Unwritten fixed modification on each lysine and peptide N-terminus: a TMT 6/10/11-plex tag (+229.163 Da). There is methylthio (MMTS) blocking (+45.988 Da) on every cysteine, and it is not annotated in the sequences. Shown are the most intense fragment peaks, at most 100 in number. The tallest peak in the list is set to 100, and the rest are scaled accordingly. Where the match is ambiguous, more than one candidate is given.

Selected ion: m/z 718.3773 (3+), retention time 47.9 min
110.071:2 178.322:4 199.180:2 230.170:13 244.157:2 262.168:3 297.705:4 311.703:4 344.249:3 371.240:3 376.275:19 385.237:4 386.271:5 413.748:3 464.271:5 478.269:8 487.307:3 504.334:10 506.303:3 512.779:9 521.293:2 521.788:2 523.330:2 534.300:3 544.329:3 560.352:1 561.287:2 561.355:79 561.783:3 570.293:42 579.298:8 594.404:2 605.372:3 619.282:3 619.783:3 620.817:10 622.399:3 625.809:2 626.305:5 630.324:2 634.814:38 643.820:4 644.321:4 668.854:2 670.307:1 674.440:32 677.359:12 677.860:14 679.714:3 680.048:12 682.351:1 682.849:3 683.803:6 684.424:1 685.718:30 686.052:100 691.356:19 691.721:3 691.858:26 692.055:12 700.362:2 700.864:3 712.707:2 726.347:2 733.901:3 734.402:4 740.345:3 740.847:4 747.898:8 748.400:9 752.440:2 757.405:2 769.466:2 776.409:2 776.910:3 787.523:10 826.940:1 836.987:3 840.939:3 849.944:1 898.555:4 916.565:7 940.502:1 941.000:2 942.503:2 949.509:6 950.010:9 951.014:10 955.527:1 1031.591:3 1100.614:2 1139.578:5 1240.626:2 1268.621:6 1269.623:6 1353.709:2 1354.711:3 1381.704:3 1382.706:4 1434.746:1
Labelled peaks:
376.275,y1 +K
504.334,y2 +Q
561.355,y3 +G
674.440,y4 +I
787.523,y5 +L
916.565,y6 +E
1031.591,y7 +D
386.271,b1 +R
523.330,b2 +H
262.168,b2^2
622.399,b3 +V
311.703,b3^2
769.466,b4 +F
385.237,b4^2
413.748,b5^2 +G
955.527,b6 +E
478.269,b6^2
619.282,b8^2 +S[Phospho]D
683.803,b9^2 +E
740.345,b10^2 +L
487.307,y2-NH3
244.157,y2-NH3^2
544.329,y3-NH3
898.555,y6-H2O
1100.614,y8-H3PO4
506.303,b2-NH3
605.372,b3-NH3
752.440,b4-NH3
512.779,b7-H3PO4^2
1139.578,b8-H3PO4
570.293,b8-H3PO4^2
1268.621,b9-H3PO4
634.814,b9-H3PO4^2
1381.704,b10-H3PO4
691.356,b10-H3PO4^2
747.898,b11-H3PO4^2
776.409,b12-H3PO4^2
594.404,a3
685.718,precursor-H3PO4^3
712.707,precursor-NH3^3
110.071,immonium H
230.170,cleaved tag
619.783,b8^2 13C
691.858,b10-H3PO4^2 13C
740.847,b10^2 13C
748.400,b11-H3PO4^2 13C
776.910,b12-H3PO4^2 13C
1269.623,b9-H3PO4 13C
1382.706,b10-H3PO4 13C
Best match: RHVFGES[Phospho]DELIGQK
Certainty: 0.99
Mods: phosphorylation on S7 | Chemical formula: C86[13C]8H152N23[15N]2O30P | Calculated mass: 2152.1084 Da | Protein match: Triosephosphate isomerase (Tpi1, P17751)

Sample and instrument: Organism(s): Mus musculus. Sample details: strain: C57BL/6J; material: quadriceps muscle; extract: TiO2 phosphopeptide enrichment (acetyl-lysine flow-through); sex: female; mixed groups: young, aged, aged + Corylin, pooled reference. Proteins were digested with trypsin. Analysis was carried out on Orbitrap Fusion Lumos.